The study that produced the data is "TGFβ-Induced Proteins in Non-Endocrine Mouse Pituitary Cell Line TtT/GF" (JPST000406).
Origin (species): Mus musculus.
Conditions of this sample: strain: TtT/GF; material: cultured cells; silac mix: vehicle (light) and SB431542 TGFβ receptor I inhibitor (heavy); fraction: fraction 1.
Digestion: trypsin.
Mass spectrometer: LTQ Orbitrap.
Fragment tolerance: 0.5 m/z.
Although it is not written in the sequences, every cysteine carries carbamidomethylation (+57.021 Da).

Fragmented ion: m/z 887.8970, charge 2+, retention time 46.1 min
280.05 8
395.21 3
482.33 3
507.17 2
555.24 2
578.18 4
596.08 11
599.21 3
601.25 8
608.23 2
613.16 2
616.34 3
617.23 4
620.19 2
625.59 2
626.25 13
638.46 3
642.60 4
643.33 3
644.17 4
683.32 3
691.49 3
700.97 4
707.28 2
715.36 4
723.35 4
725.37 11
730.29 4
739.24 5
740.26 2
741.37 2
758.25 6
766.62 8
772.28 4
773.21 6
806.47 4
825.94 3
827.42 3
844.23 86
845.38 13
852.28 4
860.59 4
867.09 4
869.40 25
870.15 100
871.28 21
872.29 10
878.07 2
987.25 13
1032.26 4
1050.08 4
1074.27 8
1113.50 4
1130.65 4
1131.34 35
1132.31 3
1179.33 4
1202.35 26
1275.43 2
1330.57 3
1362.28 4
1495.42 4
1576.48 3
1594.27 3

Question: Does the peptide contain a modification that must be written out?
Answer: Yes. What should be reported: a heavy SILAC label on R16.

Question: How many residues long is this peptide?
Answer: The peptide is 16 residues long.

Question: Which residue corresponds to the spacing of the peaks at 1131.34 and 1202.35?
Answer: Measured gap 71.01 versus residue mass 71.04: a match to alanine (A).

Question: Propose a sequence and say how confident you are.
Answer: ELSDQAGSDFENSDVR(+6), 0.99

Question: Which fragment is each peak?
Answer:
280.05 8 y2
395.21 3 y3
482.33 3 unassigned
507.17 2 unassigned
555.24 2 b5-H2O
578.18 4 y5-H2O
596.08 11 y5
599.21 3 unassigned
601.25 8 unassigned
608.23 2 unassigned
613.16 2 unassigned
616.34 3 unassigned
617.23 4 unassigned
620.19 2 unassigned
625.59 2 unassigned
626.25 13 b6-H2O
638.46 3 unassigned
642.60 4 unassigned
643.33 3 unassigned
644.17 4 b6
683.32 3 unassigned
691.49 3 unassigned
700.97 4 unassigned
707.28 2 y6-H2O
715.36 4 unassigned
723.35 4 y13^2+
725.37 11 y6
730.29 4 unassigned
739.24 5 unassigned
740.26 2 unassigned
741.37 2 unassigned
758.25 6 unassigned
766.62 8 unassigned
772.28 4 unassigned
773.21 6 unassigned
806.47 4 unassigned
825.94 3 unassigned
827.42 3 unassigned
844.23 86 unassigned
845.38 13 unassigned
852.28 4 unassigned
860.59 4 unassigned
867.09 4 unassigned
869.40 25 unassigned
870.15 100 unassigned
871.28 21 unassigned
872.29 10 y7
878.07 2 unassigned
987.25 13 y8
1032.26 4 b10-H2O
1050.08 4 unassigned
1074.27 8 y9
1113.50 4 unassigned
1130.65 4 unassigned
1131.34 35 y10
1132.31 3 y10 13C
1179.33 4 b11
1202.35 26 y11
1275.43 2 b12-H2O
1330.57 3 y12
1362.28 4 unassigned
1495.42 4 b14
1576.48 3 b15-H2O
1594.27 3 unassigned